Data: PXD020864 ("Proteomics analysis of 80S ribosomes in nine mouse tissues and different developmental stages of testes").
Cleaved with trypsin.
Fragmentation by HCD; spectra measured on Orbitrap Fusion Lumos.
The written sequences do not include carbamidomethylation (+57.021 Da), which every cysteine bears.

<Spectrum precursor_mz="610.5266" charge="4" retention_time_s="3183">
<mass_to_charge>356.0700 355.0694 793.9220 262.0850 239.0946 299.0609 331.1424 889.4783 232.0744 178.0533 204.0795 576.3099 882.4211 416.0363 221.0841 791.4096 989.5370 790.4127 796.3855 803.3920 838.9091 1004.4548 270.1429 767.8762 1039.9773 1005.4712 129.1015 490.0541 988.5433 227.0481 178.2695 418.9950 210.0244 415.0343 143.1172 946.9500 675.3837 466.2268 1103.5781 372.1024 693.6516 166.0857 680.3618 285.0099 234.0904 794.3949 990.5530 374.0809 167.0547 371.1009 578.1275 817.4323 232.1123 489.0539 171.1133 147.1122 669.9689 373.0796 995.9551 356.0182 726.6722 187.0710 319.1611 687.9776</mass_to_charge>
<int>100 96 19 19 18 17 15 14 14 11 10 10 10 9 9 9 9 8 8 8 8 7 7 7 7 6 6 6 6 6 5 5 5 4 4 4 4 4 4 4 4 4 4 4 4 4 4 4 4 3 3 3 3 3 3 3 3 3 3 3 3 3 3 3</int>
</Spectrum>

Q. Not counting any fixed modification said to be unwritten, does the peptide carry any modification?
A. No, there is none to report.

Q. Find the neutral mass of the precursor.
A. (m/z − 1.00728) × 4 = 2438.077 Da.

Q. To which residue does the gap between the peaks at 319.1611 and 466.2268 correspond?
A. The interval measures 147.0657 and matches phenylalanine (F), residue mass 147.0684.

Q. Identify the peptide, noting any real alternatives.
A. TCVADESAANCDKSLHTLFGDK
Confidence: 99%

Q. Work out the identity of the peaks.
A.
129.10 y1-H2O
147.11 y1
234.09 a2
262.09 b2
319.16 y3
466.23 y4
669.97 y18^3+
680.36 y6
693.65 y19^3+
726.67 b20^3+
767.88 y13^2+
794.39 y14-H2O^2+
803.39 y14^2+
817.43 y7
838.91 y15^2+
882.42 y16^2+
946.95 y17^2+
995.96 y18-NH3^2+
1004.45 y18^2+
1039.98 y19^2+
Probable co-eluting peptide: CAVVDVPFGGAK, 2+, precursor 610.31. Ions: b2 232.07, b3 331.14, y6 576.31, y7 675.38, y8 790.41, y9 889.48, y10 988.54